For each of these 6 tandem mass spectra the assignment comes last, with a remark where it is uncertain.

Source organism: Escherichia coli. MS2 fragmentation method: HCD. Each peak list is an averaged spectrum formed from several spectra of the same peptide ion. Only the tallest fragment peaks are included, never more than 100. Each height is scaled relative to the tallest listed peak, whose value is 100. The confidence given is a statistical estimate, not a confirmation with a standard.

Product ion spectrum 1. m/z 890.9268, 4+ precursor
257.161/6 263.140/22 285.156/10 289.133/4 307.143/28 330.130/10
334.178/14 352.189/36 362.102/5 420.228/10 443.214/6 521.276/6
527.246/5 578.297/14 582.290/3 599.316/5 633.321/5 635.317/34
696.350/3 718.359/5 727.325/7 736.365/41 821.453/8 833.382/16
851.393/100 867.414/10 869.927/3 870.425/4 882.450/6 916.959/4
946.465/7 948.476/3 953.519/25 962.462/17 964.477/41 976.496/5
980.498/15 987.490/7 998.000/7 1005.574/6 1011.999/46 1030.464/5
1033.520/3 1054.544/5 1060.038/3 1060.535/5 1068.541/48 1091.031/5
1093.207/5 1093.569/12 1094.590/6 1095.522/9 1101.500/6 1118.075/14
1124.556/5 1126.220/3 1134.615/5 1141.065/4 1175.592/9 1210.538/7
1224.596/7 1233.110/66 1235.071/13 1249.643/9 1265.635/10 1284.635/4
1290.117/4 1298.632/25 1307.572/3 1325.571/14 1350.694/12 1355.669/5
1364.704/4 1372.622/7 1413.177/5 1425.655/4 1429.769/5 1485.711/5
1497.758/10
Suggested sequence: ANVSQVMHIIGDVAGR(cit)DC(cam)VLVDDMIDTGGTLC(cam)K
Chance of being right: 0.99
Theoretical neutral mass: 3559.6779 Da; Protein: Ribose-phosphate pyrophosphokinase (prs, P0A717); Protein's organism: Escherichia coli
Fragment annotation: a3 at 257.161, b3 at 285.156, y2-H2O at 289.133, y2 at 307.143, internal-VDD at 330.130, internal-DDM at 362.102, y3 at 420.228, internal-LVDD at 443.214, y4 at 521.276, y5 at 578.297, b6-NH3 at 582.290, b6 at 599.316, b12++ at 633.321, y6 at 635.317, y7 at 736.365, y8-H2O at 833.382, y8 at 851.393, b8 at 867.414, y9-H2O at 946.465, y9 at 964.477, b9 at 980.498, y10 at 1095.522, y11 at 1210.538, b23-H2O++ at 1224.596, b12 at 1265.635, b24-H2O++ at 1290.117, y12-H2O at 1307.572, y12 at 1325.571, b13 at 1364.704, b26++ at 1413.177

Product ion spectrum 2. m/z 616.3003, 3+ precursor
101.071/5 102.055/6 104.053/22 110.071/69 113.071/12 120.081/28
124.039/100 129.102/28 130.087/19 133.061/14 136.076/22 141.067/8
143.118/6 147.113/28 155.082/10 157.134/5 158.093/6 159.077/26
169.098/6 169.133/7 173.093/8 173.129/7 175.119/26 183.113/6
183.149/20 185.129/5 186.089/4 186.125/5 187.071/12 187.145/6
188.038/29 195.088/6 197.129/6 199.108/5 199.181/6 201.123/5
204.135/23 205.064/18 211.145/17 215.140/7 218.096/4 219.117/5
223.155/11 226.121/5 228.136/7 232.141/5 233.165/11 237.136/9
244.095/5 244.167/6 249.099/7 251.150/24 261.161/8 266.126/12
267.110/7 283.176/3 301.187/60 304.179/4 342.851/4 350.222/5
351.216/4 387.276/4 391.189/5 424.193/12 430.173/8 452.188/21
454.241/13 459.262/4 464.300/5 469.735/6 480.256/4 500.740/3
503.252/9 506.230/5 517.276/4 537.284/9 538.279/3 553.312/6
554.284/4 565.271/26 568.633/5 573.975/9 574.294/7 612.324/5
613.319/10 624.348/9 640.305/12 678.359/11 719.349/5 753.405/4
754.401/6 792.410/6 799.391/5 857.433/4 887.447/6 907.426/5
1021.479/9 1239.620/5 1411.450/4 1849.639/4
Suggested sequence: DAAGHLIGGN(deam)NMAAVHLAN
Chance of being right: 0.85
Alternatives: DAAGHLIGGNN(deam)MAAVHLAN [0.15]
Theoretical neutral mass: 1845.8792 Da; Protein: Cation/acetate symporter ActP (actP, P32705); Protein's organism: Escherichia coli
Fragment annotation (top candidate): immonium M at 104.053, immonium H at 110.071, y1 at 133.061, a2 at 159.077, y2-H2O at 186.089, b2 at 187.071, internal-IGG at 228.136, internal-AGH at 266.126, internal-VHL at 350.222, a5 at 424.193, b5 at 452.188, y4 at 454.241, a6 at 537.284, a6 13C at 538.279, y5 at 553.312, y17+++ at 554.284, b6 at 565.271, y6 at 624.348, b7 at 678.359, b9 at 792.410, b10 at 907.426, b11 at 1021.479

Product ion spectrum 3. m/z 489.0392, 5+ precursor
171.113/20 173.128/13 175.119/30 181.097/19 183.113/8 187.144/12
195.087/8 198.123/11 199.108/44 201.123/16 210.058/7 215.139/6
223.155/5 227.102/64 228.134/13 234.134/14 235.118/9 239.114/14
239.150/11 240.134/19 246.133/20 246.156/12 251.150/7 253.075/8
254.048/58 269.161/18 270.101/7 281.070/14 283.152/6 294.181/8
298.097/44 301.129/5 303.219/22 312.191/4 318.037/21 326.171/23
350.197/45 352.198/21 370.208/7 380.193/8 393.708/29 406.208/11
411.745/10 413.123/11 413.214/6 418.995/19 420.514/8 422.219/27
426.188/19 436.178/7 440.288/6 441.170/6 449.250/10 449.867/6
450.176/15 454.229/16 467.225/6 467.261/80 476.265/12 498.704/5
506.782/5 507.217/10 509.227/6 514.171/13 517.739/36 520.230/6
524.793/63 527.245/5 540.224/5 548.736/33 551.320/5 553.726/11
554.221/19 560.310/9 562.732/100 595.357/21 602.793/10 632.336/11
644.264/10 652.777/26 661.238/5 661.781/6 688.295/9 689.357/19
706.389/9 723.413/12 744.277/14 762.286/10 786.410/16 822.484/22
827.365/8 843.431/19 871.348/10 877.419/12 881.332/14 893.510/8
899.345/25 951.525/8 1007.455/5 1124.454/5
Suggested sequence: C(cam)HDTFTHPQPTAPEVQKPTLH
Chance of being right: 0.99
Theoretical neutral mass: 2440.1594 Da; Protein: UPF0149 protein YgfB (ygfB, P0A8C4); Protein's organism: Escherichia coli
Fragment annotation: internal-PT-CO at 171.113, internal-PT-H2O at 181.097, internal-TL-CO at 187.144, internal-PT at 199.108, internal-TL at 215.139, internal-PE at 227.102, internal-VQ at 228.134, y4++ at 234.134, internal-HP at 235.118, internal-TH at 239.114, y2-H2O at 251.150, y2 at 269.161, a2 at 270.101, internal-PTL-H2O at 294.181, b2 at 298.097, internal-PTL at 312.191, internal-PEV at 326.171, y9+++ at 350.197, y3-H2O at 352.198, y3 at 370.208, y7++ at 411.745, b3 at 413.123, internal-KPTL at 440.288, b7-H2O++ at 441.170, y4-H2O at 449.250, b7++ at 450.176, internal-PEVQ at 454.229, y4 at 467.261, y8++ at 476.265, b8++ at 498.704, b4 at 514.171, y9++ at 524.793, b9-H2O++ at 553.726, b9-NH3++ at 554.221, y10++ at 560.310, b9++ at 562.732, y5 at 595.357, b11-H2O++ at 652.777, b5 at 661.238, b11++ at 661.781, b12-H2O++ at 688.295, y6-NH3 at 706.389, y6 at 723.413, b6-H2O at 744.277, b6 at 762.286, y7 at 822.484, a7 at 871.348, b7-H2O at 881.332, b7 at 899.345, y8 at 951.525, b9 at 1124.454

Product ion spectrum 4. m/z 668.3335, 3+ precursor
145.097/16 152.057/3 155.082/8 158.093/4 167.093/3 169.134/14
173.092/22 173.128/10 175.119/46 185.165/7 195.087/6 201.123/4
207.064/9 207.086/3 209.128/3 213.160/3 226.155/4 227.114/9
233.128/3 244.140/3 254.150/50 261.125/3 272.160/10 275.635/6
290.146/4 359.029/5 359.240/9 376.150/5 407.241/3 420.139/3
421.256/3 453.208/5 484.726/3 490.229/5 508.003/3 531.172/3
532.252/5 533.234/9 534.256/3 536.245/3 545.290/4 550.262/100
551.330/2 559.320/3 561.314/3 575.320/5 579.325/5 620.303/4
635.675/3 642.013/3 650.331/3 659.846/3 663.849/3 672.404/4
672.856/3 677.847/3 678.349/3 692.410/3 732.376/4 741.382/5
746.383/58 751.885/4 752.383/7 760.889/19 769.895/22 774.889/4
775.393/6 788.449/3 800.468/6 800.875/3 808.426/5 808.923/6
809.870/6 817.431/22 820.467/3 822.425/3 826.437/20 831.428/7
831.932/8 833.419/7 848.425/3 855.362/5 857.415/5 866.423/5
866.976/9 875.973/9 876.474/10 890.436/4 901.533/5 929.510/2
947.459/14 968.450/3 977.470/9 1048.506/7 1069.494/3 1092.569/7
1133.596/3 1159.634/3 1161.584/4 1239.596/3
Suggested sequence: ATVLGHIQRGGS(ph)PVPYDR
Chance of being right: 0.98
Theoretical neutral mass: 2001.9786 Da; Protein: ATP-dependent 6-phosphofructokinase isozyme 1 (pfkA, P0A796); Protein's organism: Escherichia coli
Fragment annotation: a2 at 145.097, b2-H2O at 155.082, y1-NH3 at 158.093, internal-GH-CO at 167.093, b2 at 173.092, internal-TV-CO at 173.128, y1 at 175.119, internal-VL-CO at 185.165, internal-GH at 195.087, internal-TV at 201.123, internal-VL at 213.160, internal-PY-CO at 233.128, b3-H2O at 254.150, internal-PY at 261.125, b3 at 272.160, y4++ at 275.635, y2 at 290.146, internal-PYD at 376.150, internal-VLGH at 407.241, internal-LGHI at 421.256, y3 at 453.208, y4-H2O at 532.252, y4-NH3 at 533.234, y4 at 550.262, a6 at 551.330, b6-H2O at 561.314, b6 at 579.325, b12-H2O++ at 620.303, parent-H3PO4+++ at 635.675, y12-H3PO4++ at 663.849, b7 at 692.410, y13-H3PO4++ at 732.376, y6 at 746.383, y14-H3PO4++ at 760.889, y14-H2O++ at 800.875, y14++ at 809.870, y15-H3PO4++ at 817.431, b8 at 820.467, b16-H2O++ at 848.425, y15++ at 866.423, b12-H3PO4 at 1159.634, b12-H2O at 1239.596

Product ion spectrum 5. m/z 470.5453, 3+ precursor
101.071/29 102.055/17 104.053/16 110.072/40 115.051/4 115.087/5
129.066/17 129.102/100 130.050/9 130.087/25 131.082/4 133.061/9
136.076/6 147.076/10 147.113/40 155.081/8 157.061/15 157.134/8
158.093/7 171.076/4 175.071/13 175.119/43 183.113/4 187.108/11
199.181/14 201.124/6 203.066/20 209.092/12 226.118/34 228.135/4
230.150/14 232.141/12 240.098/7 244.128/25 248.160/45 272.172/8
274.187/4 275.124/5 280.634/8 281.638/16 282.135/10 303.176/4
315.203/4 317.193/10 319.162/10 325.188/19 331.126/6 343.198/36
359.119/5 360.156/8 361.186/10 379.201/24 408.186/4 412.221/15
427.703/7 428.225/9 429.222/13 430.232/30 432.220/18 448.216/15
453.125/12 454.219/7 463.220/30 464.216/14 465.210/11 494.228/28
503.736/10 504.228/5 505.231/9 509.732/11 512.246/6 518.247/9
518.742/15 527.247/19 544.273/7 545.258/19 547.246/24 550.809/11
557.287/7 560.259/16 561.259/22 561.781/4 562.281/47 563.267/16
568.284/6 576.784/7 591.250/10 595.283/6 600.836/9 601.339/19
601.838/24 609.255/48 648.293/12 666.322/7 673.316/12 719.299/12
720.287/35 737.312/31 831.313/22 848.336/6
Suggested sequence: DKVSN(deam)QQDDMTK
Chance of being right: 0.99
Theoretical neutral mass: 1408.6140 Da; Protein: Translation initiation factor IF-2 (infB, P0A705); Protein's organism: Escherichia coli
Fragment annotation: immonium Q at 101.071, immonium M at 104.053, y1-H2O at 129.102, y1-NH3 at 130.087, y1 at 147.113, b2-H2O at 226.118, y2-H2O at 230.150, b2 at 244.128, y2 at 248.160, a3 at 315.203, b3-H2O at 325.188, internal-SN(deam)Q at 331.126, b3 at 343.198, internal-QDD at 359.119, y6-H2O++ at 360.156, y3-H2O at 361.186, y3 at 379.201, b4-H2O at 412.221, b4 at 430.232, y4 at 494.228, b5-H2O at 527.247, b5 at 545.258, y5-H2O at 591.250, y5 at 609.255, b6 at 673.316, y6-H2O at 719.299, y6-NH3 at 720.287, y6 at 737.312

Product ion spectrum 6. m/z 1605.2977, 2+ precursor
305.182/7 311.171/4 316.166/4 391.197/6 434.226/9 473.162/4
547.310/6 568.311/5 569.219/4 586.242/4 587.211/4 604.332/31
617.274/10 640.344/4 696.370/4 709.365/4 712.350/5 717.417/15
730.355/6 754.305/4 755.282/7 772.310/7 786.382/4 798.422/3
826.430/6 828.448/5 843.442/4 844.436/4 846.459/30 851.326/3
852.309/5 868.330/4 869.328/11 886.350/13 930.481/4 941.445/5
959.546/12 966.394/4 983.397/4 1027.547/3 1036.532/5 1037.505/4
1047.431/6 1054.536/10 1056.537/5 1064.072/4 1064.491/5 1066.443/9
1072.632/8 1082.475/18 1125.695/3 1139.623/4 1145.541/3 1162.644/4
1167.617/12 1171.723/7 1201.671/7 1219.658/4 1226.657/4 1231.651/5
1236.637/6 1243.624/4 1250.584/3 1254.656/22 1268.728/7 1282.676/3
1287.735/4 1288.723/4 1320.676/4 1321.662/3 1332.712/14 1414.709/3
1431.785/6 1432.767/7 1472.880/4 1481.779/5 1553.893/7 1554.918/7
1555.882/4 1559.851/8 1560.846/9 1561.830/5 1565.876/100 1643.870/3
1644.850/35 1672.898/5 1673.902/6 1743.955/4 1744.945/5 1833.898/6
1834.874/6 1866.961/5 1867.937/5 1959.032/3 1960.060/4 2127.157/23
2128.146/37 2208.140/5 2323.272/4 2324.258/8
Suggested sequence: DALNGDGENPVPASQAIQ(deam)VMELIELGIESAK
Chance of being right: 0.65
Alternatives: DALNGDGENPVPASQ(deam)AIQVMELIELGIESAK [0.35]
Protein: Uncharacterized oxidoreductase YdgJ (ydgJ, P77376); Protein's organism: Escherichia coli
Fragment annotation (top candidate): y3 at 305.182, internal-NPV at 311.171, y4 at 434.226, y5 at 547.310, internal-PASQAI at 568.311, b6-NH3 at 569.219, b6 at 586.242, y6 at 604.332, y7 at 717.417, b8-H2O at 754.305, b8-NH3 at 755.282, b8 at 772.310, y8-H2O at 828.448, y8 at 846.459, b9-H2O at 868.330, b9-NH3 at 869.328, b9 at 886.350, y9 at 959.546, b10-NH3 at 966.394, b10 at 983.397, b11-H2O at 1064.491, y10 at 1072.632, b11 at 1082.475, y22++ at 1162.644, y11 at 1201.671, y23++ at 1219.658, b13 at 1250.584, y12 at 1332.712, y13 at 1431.785, y13 13C at 1432.767, y14 at 1560.846, y14 13C at 1561.830, y15 at 1673.902, y16 at 1744.945, y18 at 1960.060, y20 at 2128.146, y22 at 2324.258